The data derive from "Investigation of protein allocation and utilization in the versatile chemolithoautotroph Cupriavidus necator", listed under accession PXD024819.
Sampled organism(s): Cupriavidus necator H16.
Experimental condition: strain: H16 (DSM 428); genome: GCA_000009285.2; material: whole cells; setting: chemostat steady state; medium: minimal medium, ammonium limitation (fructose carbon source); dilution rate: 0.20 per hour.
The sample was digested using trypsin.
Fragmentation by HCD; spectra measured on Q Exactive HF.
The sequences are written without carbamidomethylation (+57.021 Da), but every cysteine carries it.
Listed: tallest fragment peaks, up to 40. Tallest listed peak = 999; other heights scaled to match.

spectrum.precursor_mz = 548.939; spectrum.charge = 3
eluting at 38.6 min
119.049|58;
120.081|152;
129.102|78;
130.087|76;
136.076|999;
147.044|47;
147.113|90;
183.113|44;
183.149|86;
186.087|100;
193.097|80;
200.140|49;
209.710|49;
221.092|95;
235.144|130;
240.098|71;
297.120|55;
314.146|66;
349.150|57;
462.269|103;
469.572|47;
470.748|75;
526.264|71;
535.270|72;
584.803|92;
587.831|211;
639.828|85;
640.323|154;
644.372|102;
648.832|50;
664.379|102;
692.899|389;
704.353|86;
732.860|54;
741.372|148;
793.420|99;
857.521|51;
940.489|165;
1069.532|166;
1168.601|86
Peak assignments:
| m/z | ion |
|---|---|
| 120.081 | imm(F) |
| 129.102 | y1-H2O |
| 130.087 | y1-NH3 |
| 136.076 | imm(Y) |
| 147.113 | y1 |
| 186.087 | int(GQ) |
| 193.097 | a2 |
| 221.092 | b2 |
| 314.146 | int(GQQ) |
| 349.150 | b3 |
| 470.748 | y7 2+ |
| 526.264 | y8-H2O 2+ |
| 535.270 | y8 2+ |
| 584.803 | y9 2+ |
| 639.828 | y10-H2O 2+ |
| 640.323 | y10-NH3 2+ |
| 648.832 | y10 2+ |
| 664.379 | y5 |
| 704.353 | y11-NH3 2+ |
| 732.860 | y12-NH3 2+ |
| 741.372 | y12 2+ |
| 793.420 | y6 |
| 940.489 | y7 |
| 1069.532 | y8 |
| 1168.601 | y9 |
Peptide: YGQQVEFEVRFDK
ID confidence: 0.99
Mods: none; Elemental formula: C75H109N19O23; Share of listed intensity explained: 69%; Bonds covered: 9 of 12; Protein: Trigger factor (tig, Q0KBK5); Precursor neutral mass: 1643.795 Da; Specificity: one end was not made by the enzyme